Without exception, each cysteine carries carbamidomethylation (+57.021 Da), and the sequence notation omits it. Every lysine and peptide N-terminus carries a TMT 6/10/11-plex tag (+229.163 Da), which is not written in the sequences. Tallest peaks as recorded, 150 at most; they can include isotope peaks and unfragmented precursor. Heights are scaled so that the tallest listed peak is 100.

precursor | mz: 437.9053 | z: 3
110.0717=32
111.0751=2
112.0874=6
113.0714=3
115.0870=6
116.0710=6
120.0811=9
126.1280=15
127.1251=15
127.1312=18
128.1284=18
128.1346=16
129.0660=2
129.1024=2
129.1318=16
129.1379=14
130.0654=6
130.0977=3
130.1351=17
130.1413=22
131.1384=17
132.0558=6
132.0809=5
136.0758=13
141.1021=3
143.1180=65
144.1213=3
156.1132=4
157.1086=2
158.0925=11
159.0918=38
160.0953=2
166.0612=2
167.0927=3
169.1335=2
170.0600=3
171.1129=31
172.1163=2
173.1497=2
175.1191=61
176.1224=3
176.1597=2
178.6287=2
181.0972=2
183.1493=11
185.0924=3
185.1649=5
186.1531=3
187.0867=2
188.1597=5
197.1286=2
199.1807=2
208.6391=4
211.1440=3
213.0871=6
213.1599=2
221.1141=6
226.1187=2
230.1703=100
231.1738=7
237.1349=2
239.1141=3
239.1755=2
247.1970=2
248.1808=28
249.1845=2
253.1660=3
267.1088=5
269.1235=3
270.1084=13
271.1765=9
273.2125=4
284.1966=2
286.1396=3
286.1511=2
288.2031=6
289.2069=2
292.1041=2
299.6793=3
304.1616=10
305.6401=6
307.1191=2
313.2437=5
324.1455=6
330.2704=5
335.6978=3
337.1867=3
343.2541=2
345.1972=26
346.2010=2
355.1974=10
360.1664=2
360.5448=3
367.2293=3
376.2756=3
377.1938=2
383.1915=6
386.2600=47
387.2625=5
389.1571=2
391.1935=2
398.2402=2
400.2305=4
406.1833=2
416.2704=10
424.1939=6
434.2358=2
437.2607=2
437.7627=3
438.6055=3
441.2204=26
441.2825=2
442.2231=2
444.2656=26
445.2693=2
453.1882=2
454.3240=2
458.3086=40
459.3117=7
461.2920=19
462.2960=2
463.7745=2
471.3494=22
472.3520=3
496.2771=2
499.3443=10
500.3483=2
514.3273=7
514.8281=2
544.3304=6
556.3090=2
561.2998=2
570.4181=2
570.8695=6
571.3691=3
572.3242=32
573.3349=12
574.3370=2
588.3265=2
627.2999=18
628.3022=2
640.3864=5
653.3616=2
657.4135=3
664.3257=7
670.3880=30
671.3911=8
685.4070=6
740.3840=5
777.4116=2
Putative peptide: DVQLWHER
ID confidence: 99%
Modifications: only the fixed ones
Molecular formula: C56[13C]4H91N16[15N]O16
Calculated mass: 1310.6934 Da
Precursor mass error: +0.5 ppm
Share of listed intensity explained: 49%
Cleavages seen: 7 of 7
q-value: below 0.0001
From protein: TIGR04376 family protein (Synpcc7942_1701, Q31MI8)
Position in protein: 65-72
Observed mass: 1310.694 Da
Explained peaks:
175.12	y(1)+
304.16	y(2)+
441.22	y(3)+
221.11	y(3)++
627.30	y(4)+
740.38	y(5)+
345.20	b(1)+
444.27	b(2)+
572.32	b(3)+
685.41	b(4)+
157.11	y(1)-H2O+
158.09	y(1)-NH3+
286.15	y(2)-H2O+
424.19	y(3)-NH3+
305.64	y(4)-NH3++
416.27	a(2)+
544.33	a(3)+
657.41	a(4)+
453.19	internal WHE
110.07	immonium H
112.09	immonium R-NH3
159.09	immonium W
230.17	tag ion
126.13	reporter
127.13	reporter
127.13	reporter
128.13	reporter
128.13	reporter
129.13	reporter
129.14	reporter
130.14	reporter
130.14	reporter
131.14	reporter
111.08	immonium H M+1
160.10	immonium W M+1
176.12	y(1)+ M+1
231.17	tag ion M+1
346.20	b(1)+ M+1
442.22	y(3)+ M+1
445.27	b(2)+ M+1
628.30	y(4)+ M+1

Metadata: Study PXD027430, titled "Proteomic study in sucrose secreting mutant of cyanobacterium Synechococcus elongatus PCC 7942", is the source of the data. Species of origin: Synechococcus elongatus PCC 7942 = FACHB-805. The peptides come from proteins digested with trypsin. Analysis was carried out on Q Exactive HF.